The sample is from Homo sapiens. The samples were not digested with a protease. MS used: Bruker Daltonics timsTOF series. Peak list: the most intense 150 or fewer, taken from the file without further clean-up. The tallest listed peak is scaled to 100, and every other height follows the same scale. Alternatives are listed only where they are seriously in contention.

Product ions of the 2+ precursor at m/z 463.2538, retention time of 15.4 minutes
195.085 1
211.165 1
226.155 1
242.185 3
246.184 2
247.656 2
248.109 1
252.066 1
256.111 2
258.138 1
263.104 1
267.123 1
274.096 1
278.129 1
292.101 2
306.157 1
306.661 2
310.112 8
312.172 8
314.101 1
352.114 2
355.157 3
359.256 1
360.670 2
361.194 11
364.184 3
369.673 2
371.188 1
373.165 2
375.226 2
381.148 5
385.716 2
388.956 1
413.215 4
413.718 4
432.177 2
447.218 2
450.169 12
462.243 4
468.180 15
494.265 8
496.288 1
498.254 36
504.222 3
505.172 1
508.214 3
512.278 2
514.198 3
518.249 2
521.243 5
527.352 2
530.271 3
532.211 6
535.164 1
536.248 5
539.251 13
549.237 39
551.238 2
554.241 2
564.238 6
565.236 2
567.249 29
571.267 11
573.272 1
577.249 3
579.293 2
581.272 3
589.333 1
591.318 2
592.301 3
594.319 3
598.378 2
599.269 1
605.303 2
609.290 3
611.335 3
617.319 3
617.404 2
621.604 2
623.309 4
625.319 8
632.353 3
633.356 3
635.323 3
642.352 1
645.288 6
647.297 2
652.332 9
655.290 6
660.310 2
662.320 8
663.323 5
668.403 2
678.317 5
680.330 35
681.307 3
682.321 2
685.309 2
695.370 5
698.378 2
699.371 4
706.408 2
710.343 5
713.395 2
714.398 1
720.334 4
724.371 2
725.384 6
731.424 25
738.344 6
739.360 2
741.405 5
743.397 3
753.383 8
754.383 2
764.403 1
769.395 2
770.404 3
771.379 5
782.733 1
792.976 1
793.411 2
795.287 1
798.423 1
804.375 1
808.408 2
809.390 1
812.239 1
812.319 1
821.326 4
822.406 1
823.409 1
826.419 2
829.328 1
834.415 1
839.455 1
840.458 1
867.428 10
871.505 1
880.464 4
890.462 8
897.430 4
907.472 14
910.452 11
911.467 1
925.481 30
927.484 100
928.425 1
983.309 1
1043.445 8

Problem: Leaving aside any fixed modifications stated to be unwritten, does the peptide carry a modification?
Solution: No, there is none to report.

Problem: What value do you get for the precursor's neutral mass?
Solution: 924.493 Da [(m/z − 1.00728) × 2].

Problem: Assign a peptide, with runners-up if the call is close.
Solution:
- GHDASVLKV, confident, 99%

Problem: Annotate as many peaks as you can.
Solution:
b2: 195.085
int ASV: 258.138
int DAS: 274.096
b3-18: 292.101
b3: 310.112
int DASV: 373.165
b4: 381.148
b5-18: 450.169
b5: 468.180
y5-18: 527.352
a6: 539.251
b6-18: 549.237
b6: 567.249
a7: 652.332
b7-18: 662.320
b7-18+i: 663.323
b7: 680.330
y7: 731.424

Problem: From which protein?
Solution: Transducin beta-like protein 3 (TBL3, Q12788), residues 561 to 569.

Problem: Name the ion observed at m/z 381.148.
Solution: Identity of m/z 381.148: b4 - the first 4 residues (GHDA), charge 1+.